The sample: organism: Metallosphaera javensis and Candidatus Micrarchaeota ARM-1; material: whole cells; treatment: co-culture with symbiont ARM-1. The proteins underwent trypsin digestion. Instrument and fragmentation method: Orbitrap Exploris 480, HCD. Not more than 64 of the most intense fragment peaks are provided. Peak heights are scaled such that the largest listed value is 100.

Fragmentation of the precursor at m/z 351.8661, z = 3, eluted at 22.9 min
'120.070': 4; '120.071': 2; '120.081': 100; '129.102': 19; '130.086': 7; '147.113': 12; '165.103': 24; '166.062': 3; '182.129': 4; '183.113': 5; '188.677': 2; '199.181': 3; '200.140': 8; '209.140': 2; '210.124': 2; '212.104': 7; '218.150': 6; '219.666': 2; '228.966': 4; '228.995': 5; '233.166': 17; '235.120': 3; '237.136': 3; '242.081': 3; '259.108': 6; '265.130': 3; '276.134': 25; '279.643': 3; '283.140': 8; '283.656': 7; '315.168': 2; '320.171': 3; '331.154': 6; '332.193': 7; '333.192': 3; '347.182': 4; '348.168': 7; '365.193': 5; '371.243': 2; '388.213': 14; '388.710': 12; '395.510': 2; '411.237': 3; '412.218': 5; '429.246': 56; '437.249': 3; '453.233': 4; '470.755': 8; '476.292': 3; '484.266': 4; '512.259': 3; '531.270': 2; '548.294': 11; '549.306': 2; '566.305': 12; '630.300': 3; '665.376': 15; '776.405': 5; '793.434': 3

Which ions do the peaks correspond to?
y1 147.113
y2 218.150
y3 332.193
y4 429.246
y5 566.305
y5(2+) 283.656
y6 665.376
y6(2+) 333.192
y7 793.434
y8(2+) 470.755
y1-18 129.102
y1-17 130.086
y2-18 200.140
y3-17 315.168
y4-18 411.237
y4-17 412.218
y7-17 776.405
y7-17(2+) 388.710
a2 233.166
int(VH-28) 209.140
int(PN) 212.104
int(HP) 235.120
int(VH) 237.136
int(FQ) 276.134
int(PNA) 283.140
int(QVH) 365.193
int(FQVH) 512.259
imm. F 120.081

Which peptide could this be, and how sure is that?
LFQVHPNAK (secure)

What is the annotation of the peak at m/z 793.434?
What appears at m/z 793.434 is y7, namely the last 7 residues (QVHPNAK), charge 1+.

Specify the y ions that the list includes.
y1, y2, y3, y4, y5, y6, y7 and y8.

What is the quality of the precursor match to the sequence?
From the calculated m/z, 351.8662, an error of -0.2 ppm follows.